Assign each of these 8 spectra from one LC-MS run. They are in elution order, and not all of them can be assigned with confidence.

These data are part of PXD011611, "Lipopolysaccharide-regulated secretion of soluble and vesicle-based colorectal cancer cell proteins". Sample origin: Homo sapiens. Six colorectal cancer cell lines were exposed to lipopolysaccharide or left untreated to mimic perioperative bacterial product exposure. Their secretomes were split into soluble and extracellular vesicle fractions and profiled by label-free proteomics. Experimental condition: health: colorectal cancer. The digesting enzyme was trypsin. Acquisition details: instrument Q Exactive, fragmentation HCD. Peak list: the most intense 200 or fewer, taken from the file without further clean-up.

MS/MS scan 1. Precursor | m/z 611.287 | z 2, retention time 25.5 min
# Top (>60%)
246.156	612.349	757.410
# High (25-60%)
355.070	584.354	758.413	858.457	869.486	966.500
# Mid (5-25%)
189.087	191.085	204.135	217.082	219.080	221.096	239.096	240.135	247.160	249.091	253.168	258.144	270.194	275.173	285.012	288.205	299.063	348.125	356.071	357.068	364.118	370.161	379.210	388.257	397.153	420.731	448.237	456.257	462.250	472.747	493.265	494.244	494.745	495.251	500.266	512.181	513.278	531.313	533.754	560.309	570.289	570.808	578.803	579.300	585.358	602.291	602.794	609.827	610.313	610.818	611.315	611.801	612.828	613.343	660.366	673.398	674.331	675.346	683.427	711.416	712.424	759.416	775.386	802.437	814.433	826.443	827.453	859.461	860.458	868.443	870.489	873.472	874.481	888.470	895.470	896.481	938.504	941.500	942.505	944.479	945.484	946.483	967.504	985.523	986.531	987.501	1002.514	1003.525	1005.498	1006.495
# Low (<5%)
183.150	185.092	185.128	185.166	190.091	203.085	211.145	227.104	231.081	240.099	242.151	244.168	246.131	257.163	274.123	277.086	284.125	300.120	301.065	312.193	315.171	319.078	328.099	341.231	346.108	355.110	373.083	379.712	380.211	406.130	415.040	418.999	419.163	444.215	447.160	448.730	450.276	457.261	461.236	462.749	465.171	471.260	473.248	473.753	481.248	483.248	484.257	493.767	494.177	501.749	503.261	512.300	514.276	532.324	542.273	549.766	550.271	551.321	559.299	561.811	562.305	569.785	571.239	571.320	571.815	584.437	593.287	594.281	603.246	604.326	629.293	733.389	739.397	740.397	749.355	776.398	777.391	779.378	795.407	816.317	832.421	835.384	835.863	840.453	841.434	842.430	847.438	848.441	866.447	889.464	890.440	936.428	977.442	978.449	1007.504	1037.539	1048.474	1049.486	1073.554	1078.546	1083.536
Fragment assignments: y2+ +QK = 275.17, y3+ +L = 388.26, y4+ +E[+14.0157] = 531.31, y5+ +E = 660.37, y6+ +P = 757.41, y6++ = 379.21, y7+ +T = 858.46, y8+ +M[+15.9949] = 1005.50, b2+ +SE = 217.08, b3+ +M[+15.9949] = 364.12, b4+ +T = 465.17, y2-H2O+ = 257.16, y2-NH3+ = 258.14, y6-H2O+ = 739.40, y6-NH3+ = 740.40, y7-H2O+ = 840.45, y7-NH3+ = 841.43, y7-H2O++ = 420.73, y8-CH4SO+ = 941.50, y8-H2O+ = 987.50, y8-H2O++ = 494.24, b3-CH4SO+ = 300.12, b3-H2O+ = 346.11, b4-H2O+ = 447.16, b7-H2O+ = 816.32, a2+ = 189.09, prec-H2O++ = 602.29, int. PEE[+14.0157] = 370.16, int. PEE[+14.0157]L = 483.25, a2+ 13C = 190.09, y6++ 13C = 379.71, y6++ 13C2 = 380.21, y8-H2O++ 13C = 494.75, y8-H2O++ 13C2 = 495.25, prec-H2O++ 13C = 602.79, y6+ 13C = 758.41, y6+ 13C2 = 759.42, y7+ 13C = 859.46, y7+ 13C2 = 860.46, y8-CH4SO+ 13C = 942.51, y8+ 13C = 1006.50, y8+ 13C2 = 1007.50
Peptide matches:
1. SEM[+15.9949]TPEE[+14.0157]LQK	highly likely, 85%
2. SEM[+15.9949]TPE[+14.0157]ELQK	less likely, 5%
The doubt is over which residue is modified.
Calculated monoisotopic mass: 1220.5595 Da | Backbone bonds with an ion: 7 of 9

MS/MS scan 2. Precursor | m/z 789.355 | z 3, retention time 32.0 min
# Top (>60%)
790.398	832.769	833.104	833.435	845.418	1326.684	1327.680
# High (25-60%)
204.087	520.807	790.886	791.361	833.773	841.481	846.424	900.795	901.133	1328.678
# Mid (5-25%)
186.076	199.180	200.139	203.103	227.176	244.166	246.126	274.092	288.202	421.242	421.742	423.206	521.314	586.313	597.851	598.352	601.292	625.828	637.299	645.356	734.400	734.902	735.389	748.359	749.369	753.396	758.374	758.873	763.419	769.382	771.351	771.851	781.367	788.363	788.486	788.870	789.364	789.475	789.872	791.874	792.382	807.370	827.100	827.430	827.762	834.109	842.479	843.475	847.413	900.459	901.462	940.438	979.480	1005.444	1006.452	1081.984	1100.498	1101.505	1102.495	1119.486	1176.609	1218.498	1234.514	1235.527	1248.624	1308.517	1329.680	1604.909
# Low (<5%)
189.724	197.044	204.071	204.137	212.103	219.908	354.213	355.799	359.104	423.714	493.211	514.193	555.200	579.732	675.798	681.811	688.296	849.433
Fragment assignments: y2+ +PK = 244.17, y5+ +NDQ = 601.29, y6+ +F = 748.36, y7+ +P = 845.42, y7++ = 423.21, y8+ +C[+57.0215] = 1005.44, y9+ +N = 1119.49, y10+ +D = 1234.51, y18++ = 1081.98, b2+ +TT = 203.10, b7+ = 807.37, y3-H2O+ = 354.21, y6+ 13C = 749.37, y7+ 13C = 846.42, y8+ 13C = 1006.45, y10+ 13C = 1235.53
Peptide matches:
1. TTC[+57.0215]TKSQPNLDNC[+57.0215]PFNDQPK with an M+1 precursor	highly likely, 85%
Calculated monoisotopic mass: 2364.0474 Da | Backbone bonds with an ion: 9 of 19

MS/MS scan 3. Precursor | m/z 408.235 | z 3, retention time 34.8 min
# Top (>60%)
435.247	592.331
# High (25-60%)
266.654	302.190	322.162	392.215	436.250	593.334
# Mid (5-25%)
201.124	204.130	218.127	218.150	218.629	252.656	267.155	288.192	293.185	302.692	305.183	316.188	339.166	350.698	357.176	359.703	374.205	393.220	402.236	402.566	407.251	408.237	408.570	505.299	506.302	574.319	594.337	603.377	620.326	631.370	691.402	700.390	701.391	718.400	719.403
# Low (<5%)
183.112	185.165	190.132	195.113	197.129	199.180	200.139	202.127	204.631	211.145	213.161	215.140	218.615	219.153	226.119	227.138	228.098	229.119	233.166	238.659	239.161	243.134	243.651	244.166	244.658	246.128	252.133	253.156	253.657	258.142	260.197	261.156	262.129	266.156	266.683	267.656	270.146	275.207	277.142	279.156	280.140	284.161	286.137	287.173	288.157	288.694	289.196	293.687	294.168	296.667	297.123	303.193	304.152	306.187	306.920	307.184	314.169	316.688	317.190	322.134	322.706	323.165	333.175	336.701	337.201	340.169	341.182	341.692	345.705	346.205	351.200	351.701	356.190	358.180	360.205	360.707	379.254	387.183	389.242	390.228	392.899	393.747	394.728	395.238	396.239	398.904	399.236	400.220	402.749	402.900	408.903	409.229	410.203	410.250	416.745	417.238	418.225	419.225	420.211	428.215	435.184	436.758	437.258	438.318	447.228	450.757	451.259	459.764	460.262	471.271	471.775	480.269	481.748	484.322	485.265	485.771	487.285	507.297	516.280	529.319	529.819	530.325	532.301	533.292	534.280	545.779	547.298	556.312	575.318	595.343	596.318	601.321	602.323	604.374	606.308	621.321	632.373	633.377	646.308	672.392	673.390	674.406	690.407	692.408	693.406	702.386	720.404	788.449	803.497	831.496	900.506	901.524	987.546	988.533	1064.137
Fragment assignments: y2+ +AK = 218.15, y3+ +S = 305.18, y4+ +S = 392.22, y5+ +L = 505.30, y6+ +S = 592.33, y6++ = 296.67, y7+ +V = 691.40, y8+ +P = 788.45, y8++ = 394.73, y10++ +RL = 529.32, b2+ +[+27.9949]-HR = 322.16, b3+ +L = 435.25, b3++ = 218.13, b4+ +P = 532.30, b4++ = 266.65, b5+ +V = 631.37, b5++ = 316.19, b6+ +S = 718.40, b6++ = 359.70, b8++ +LS = 459.76, y2-H2O+ = 200.14, y2-NH3+ = 201.12, y3-H2O+ = 287.17, y3-NH3+ = 288.16, y4-H2O+ = 374.21, y5-H2O+ = 487.29, y6-H2O+ = 574.32, b2-H2O+ = 304.15, b3-H2O+ = 417.24, b3-NH3+ = 418.23, b4-NH3++ = 258.14, b5-H2O++ = 307.18, b6-H2O+ = 700.39, b6-H2O++ = 350.70, b8-H2O+ = 900.51, b8-H2O++ = 450.76, b9-H2O+ = 987.55, a2+ = 294.17, a5+ = 603.38, a6+ = 690.41, prec-H2O+++ = 402.24, prec+++ = 408.24, int. PV = 197.13, int. LP = 211.15, int. PVS = 284.16, y2-NH3+ 13C = 202.13, b3++ 13C = 218.63, y2+ 13C = 219.15, b4++ 13C = 267.16, b4++ 13C2 = 267.66, y3+ 13C = 306.19, b5++ 13C = 316.69, b5++ 13C2 = 317.19, b2+ 13C = 323.17, b6-H2O++ 13C = 351.20, b6-H2O++ 13C2 = 351.70, b6++ 13C = 360.21, b6++ 13C2 = 360.71, y4+ 13C = 393.22, prec+++ 13C = 408.57, prec+++ 13C2 = 408.90, b3-NH3+ 13C = 419.23, b3+ 13C = 436.25, b8-H2O++ 13C = 451.26, y5+ 13C = 506.30, y10++ 13C = 529.82, y10++ 13C2 = 530.33, y6-H2O+ 13C = 575.32, y6+ 13C = 593.33, y6+ 13C2 = 594.34, y6+ 13C3 = 595.34, b5+ 13C = 632.37, b5+ 13C2 = 633.38, y7+ 13C = 692.41, y7+ 13C2 = 693.41, b6-H2O+ 13C = 701.39, b6+ 13C = 719.40, b6+ 13C2 = 720.40
Peptide matches:
1. [+27.9949]-HRLPVSLSSAK	highly likely, 90%
Calculated monoisotopic mass: 1221.6830 Da | Backbone bonds with an ion: 9 of 10

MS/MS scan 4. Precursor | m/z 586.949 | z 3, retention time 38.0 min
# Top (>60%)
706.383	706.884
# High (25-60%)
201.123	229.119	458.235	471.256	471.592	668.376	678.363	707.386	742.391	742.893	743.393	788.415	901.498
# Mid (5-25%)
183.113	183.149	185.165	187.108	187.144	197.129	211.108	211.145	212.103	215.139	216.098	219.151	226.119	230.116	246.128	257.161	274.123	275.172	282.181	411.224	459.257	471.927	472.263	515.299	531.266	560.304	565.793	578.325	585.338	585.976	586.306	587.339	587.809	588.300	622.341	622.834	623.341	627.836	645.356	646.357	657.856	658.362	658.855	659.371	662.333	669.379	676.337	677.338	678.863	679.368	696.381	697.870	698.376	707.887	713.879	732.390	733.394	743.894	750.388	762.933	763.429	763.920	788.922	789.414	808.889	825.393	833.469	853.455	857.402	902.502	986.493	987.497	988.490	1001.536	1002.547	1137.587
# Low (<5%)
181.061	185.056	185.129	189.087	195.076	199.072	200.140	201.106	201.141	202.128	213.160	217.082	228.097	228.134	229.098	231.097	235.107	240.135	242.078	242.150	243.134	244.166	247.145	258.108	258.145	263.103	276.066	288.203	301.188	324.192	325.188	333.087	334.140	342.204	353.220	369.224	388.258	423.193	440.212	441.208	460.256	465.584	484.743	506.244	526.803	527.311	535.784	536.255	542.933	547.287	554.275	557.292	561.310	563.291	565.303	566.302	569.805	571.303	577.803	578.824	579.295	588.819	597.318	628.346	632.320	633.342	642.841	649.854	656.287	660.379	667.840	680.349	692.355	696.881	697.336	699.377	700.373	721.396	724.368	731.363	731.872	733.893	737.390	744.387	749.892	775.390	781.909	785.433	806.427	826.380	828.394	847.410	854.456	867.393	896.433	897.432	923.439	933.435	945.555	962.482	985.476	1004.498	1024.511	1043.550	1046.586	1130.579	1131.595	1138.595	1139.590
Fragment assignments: y4+ = 547.29, y9++ = 526.80, y10++ +W[+15.9949] = 627.84, y11++ +T = 678.36, y12++ +A = 713.88, y13++ +G = 742.39, b2+ +DC[+57.0215] = 276.07, b3+ +G = 333.09, y11++ 13C = 678.86, y11++ 13C2 = 679.37, y13++ 13C = 742.89, y13++ 13C2 = 743.39, y13++ 13C3 = 743.89
Peptide matches:
1. DC[+57.0215]GATW[+15.9949]VVLGHSERR	less likely, 30%

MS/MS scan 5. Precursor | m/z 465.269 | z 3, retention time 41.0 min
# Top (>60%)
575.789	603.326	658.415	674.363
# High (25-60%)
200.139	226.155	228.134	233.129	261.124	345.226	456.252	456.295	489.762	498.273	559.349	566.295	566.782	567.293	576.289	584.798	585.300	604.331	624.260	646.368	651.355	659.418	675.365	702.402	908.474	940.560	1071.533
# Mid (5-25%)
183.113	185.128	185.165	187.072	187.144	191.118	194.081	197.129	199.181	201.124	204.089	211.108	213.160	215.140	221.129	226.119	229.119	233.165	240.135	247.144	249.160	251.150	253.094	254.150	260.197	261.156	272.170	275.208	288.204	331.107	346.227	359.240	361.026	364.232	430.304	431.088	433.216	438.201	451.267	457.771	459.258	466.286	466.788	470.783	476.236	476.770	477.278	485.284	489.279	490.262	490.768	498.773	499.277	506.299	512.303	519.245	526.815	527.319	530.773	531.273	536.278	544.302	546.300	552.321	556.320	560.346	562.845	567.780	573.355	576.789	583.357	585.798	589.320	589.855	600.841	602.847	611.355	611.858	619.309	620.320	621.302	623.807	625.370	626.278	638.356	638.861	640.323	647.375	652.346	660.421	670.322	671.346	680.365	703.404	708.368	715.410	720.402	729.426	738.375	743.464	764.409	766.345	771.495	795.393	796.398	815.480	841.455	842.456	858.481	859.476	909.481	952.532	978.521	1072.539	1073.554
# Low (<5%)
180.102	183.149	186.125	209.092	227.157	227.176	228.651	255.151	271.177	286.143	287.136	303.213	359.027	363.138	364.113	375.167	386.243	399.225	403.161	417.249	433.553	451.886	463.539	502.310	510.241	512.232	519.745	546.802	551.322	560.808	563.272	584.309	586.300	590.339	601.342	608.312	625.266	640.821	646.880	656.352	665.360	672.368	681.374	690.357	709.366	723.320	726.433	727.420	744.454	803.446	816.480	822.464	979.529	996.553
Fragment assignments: y2+ +IR = 288.20, y3+ +G = 345.23, y4+ +R[+0.9840] = 502.31, y5+ +A = 573.36, y7+ +GL = 743.46, y8+ +D = 858.48, y9++ +H = 498.27, y11++ +LI = 611.36, y12++ +A = 646.88, b6+ = 651.36, b7+ +G = 708.37, y2-NH3+ = 271.18, y4-NH3+ = 485.28, y5-NH3+ = 556.32, y7-NH3+ = 726.43, y8-NH3+ = 841.46, y9-NH3+ = 978.52, y9-NH3++ = 489.76, y10-NH3++ = 546.30, y11-NH3++ = 602.85, y12-NH3++ = 638.36, b7-H2O+ = 690.36, b8-H2O+ = 803.45, prec-H2O+++ = 459.26, y3+ 13C = 346.23, y9-NH3++ 13C = 490.26, y9-NH3++ 13C2 = 490.77, y9++ 13C = 498.77, y9++ 13C2 = 499.28, y10-NH3++ 13C = 546.80, y11++ 13C = 611.86, y12-NH3++ 13C = 638.86, b7+ 13C = 709.37, y8-NH3+ 13C = 842.46, y9-NH3+ 13C = 979.53
Peptide matches:
1. TALIHDGLAR[+0.9840]GIR	about even, 40%

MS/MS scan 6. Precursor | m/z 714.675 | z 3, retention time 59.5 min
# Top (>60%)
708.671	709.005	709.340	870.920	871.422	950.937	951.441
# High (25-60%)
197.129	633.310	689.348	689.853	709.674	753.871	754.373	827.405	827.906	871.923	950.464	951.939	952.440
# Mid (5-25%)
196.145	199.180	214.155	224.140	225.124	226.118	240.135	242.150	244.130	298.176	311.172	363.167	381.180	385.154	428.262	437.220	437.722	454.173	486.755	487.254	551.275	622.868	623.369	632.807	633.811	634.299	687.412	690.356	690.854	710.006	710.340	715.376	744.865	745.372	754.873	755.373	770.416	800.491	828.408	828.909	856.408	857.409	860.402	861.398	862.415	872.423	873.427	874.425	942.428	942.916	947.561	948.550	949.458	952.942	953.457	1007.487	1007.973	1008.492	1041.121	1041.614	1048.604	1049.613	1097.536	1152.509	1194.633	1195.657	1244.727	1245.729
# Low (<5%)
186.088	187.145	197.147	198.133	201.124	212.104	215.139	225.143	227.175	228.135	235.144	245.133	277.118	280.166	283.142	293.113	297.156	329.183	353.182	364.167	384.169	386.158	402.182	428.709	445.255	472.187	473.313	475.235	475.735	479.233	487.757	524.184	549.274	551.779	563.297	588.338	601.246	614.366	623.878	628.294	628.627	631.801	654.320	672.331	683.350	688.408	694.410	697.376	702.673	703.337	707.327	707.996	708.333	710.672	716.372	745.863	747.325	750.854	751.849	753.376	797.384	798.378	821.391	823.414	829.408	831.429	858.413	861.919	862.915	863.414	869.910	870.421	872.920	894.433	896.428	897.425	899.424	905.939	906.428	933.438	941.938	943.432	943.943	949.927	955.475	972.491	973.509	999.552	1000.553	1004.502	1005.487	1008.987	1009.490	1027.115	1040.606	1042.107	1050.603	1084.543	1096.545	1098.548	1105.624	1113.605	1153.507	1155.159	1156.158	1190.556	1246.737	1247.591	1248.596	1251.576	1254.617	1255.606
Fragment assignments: y6++ = 437.22, y7++ +V = 486.76, y8++ +E = 551.28, y9++ +Y = 632.81, y10++ +I = 689.35, y11++ +E = 753.87, y12++ +F = 827.41, y13++ +S = 870.92, y14++ +C[+57.0215] = 950.94, y15++ +L = 1007.49, b2+ +QL = 242.15, b3+ +C[+57.0215] = 402.18, y6-NH3+ = 856.41, y6-NH3++ = 428.71, y7-NH3+ = 955.48, y9-NH3+ = 1247.59, y11-H2O++ = 744.87, y13-H2O++ = 861.92, y13-NH3++ = 862.42, y14-H2O++ = 941.94, y14-NH3++ = 942.43, b2-H2O+ = 224.14, b2-NH3+ = 225.12, b3-H2O+ = 384.17, b3-NH3+ = 385.15, b4-NH3+ = 472.19, b7-H2O+ = 860.40, b9-H2O+ = 1152.51, b10-H2O+ = 1251.58, a2+ = 214.16, prec-H2O+++ = 708.67, int. VP = 197.13, int. FE = 277.12, int. YE = 293.11, int. C[+57.0215]SFE = 524.18, int. VP 13C = 198.13, b2-H2O+ 13C = 225.14, b3-NH3+ 13C = 386.16, y6++ 13C = 437.72, y7++ 13C = 487.25, y7++ 13C2 = 487.76, y8++ 13C = 551.78, y9++ 13C = 633.31, y9++ 13C2 = 633.81, y10++ 13C = 689.85, y10++ 13C2 = 690.36, y10++ 13C3 = 690.85, prec-H2O+++ 13C = 709.01, prec-H2O+++ 13C2 = 709.34, prec-H2O+++ 13C3 = 709.67, y11-H2O++ 13C = 745.37, y11++ 13C = 754.37, y11++ 13C2 = 754.87, y11++ 13C3 = 755.37, y12++ 13C = 827.91, y12++ 13C2 = 828.41, y12++ 13C3 = 828.91, y6-NH3+ 13C = 857.41, y6-NH3+ 13C2 = 858.41, b7-H2O+ 13C = 861.40, y13-NH3++ 13C = 862.92, y13-NH3++ 13C2 = 863.41, y13++ 13C = 871.42, y13++ 13C2 = 871.92, y13++ 13C3 = 872.42, y14++ 13C = 951.44, y14++ 13C2 = 951.94, y14++ 13C3 = 952.44, b9-H2O+ 13C = 1153.51, y9-NH3+ 13C = 1248.60
Peptide matches:
1. QLC[+57.0215]SFEIYEVPW[+15.9949]ENRR	more likely than not, 70%
2. QLC[+57.0215]SFEIYEVP[+15.9949]WENRR	less likely, 5%
The doubt is over which residue is modified.

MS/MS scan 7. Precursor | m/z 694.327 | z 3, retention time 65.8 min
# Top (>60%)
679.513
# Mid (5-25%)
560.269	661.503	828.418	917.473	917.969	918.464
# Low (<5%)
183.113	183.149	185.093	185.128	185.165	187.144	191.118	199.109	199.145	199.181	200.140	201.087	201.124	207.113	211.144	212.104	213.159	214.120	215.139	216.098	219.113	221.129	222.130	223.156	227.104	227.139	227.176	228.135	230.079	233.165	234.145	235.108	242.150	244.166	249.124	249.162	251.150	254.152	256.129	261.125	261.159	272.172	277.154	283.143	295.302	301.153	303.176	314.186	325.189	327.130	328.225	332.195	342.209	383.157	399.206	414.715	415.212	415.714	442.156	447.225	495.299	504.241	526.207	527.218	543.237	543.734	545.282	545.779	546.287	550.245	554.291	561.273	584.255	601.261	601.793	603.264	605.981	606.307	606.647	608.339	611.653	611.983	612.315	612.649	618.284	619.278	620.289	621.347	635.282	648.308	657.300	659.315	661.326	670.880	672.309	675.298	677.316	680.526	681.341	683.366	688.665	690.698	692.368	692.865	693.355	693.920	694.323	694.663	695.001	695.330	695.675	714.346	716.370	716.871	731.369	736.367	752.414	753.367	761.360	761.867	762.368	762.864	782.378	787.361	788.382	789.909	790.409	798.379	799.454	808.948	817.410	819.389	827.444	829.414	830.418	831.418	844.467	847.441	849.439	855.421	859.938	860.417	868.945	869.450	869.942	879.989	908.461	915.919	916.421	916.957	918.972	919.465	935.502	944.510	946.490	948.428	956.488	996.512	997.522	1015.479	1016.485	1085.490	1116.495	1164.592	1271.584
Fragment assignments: y2+ +SK = 234.15, y5+ +PND = 560.27, y6+ +D = 675.30, y7+ +I = 788.38, y9++ +HC[+57.0215] = 543.24, y13++ = 787.36, y15++ +NE[+14.0157] = 915.92, b2+ +HL = 251.15, b6+ = 736.37, b7+ +L = 849.44, b8+ +F = 996.51, b12++ = 761.36, a2+ = 223.16, prec-NH3+++ = 688.67, y9++ 13C = 543.73, y5+ 13C = 561.27, b12++ 13C = 761.87, b12++ 13C2 = 762.37, b12++ 13C3 = 762.86, y15++ 13C = 916.42, b8+ 13C = 997.52
Peptide matches:
1. HLNE[+14.0157]IDLFHC[+57.0215]IDPNDSK	less likely, 35%
2. HLNEID[+14.0157]LFHC[+57.0215]IDPNDSK	less likely, 5%
The doubt is over which residue is modified.

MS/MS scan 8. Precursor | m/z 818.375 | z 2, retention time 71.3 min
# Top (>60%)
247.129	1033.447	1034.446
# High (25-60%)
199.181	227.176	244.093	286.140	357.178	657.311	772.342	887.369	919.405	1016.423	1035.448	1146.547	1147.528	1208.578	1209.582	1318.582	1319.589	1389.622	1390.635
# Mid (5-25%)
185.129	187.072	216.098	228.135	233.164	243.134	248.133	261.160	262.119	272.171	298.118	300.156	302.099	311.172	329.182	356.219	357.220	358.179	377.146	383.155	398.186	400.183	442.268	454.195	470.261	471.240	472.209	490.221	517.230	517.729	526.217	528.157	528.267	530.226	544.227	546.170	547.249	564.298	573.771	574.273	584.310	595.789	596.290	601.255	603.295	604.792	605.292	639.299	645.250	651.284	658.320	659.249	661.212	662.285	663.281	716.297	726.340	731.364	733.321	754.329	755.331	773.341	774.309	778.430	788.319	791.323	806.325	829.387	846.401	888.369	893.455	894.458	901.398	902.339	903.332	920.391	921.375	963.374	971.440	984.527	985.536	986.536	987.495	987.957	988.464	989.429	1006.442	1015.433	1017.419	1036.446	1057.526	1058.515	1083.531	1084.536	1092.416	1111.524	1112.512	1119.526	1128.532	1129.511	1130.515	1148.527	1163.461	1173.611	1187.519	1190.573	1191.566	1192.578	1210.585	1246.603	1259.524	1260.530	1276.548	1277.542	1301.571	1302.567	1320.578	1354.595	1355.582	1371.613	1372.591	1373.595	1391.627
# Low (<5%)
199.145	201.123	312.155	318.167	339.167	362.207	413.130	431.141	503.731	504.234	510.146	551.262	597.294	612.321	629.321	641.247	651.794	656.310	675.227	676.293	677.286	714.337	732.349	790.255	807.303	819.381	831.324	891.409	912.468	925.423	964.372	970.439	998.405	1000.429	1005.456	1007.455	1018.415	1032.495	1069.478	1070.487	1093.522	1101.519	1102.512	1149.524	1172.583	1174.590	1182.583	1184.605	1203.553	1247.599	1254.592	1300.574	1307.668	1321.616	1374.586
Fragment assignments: y2+ +LD = 247.13, y3+ +A = 318.17, y6+ +LGD = 603.30, b2+ +LL = 227.18, b3+ +E = 356.22, b5+ +DG = 528.27, b6+ +E = 657.31, b7+ +D = 772.34, b8+ +F = 919.41, b9+ +N = 1033.45, b11+ +LG = 1203.55, b12+ +D = 1318.58, b13+ +A = 1389.62, y3-H2O+ = 300.16, y5-H2O+ = 472.21, y8-H2O+ = 846.40, b6-H2O+ = 639.30, b7-H2O+ = 754.33, b8-H2O+ = 901.40, b9-H2O+ = 1015.43, b9-NH3+ = 1016.42, b10-H2O+ = 1128.53, b10-NH3+ = 1129.51, b12-H2O+ = 1300.57, b13-H2O+ = 1371.61, b13-NH3+ = 1372.59, a2+ = 199.18, a8+ = 891.41, a9+ = 1005.46, int. AL = 185.13, int. GE = 187.07, int. NL = 228.14, int. LE = 243.13, int. GDA = 244.09, int. FN = 262.12, int. LGD = 286.14, int. EDG = 302.10, int. LGDA = 357.18, int. DFN = 377.15, int. NLGD = 400.18, int. EDGE = 431.14, y2+ 13C = 248.13, b3+ 13C = 357.22, int. LGDA 13C = 358.18, b7-H2O+ 13C = 755.33, b7+ 13C = 773.34, b9-NH3+ 13C = 1017.42, b9-NH3+ 13C2 = 1018.42, b9+ 13C = 1034.45, b9+ 13C2 = 1035.45, b9+ 13C3 = 1036.45, b10-NH3+ 13C = 1130.52, b12+ 13C = 1319.59, b13-NH3+ 13C = 1373.60, b13-NH3+ 13C2 = 1374.59, b13+ 13C = 1390.64, b13+ 13C2 = 1391.63
Peptide matches:
1. LLEDGEDFNLGDALD	almost certain, 99%
Calculated monoisotopic mass: 1634.7312 Da | Backbone bonds with an ion: 10 of 14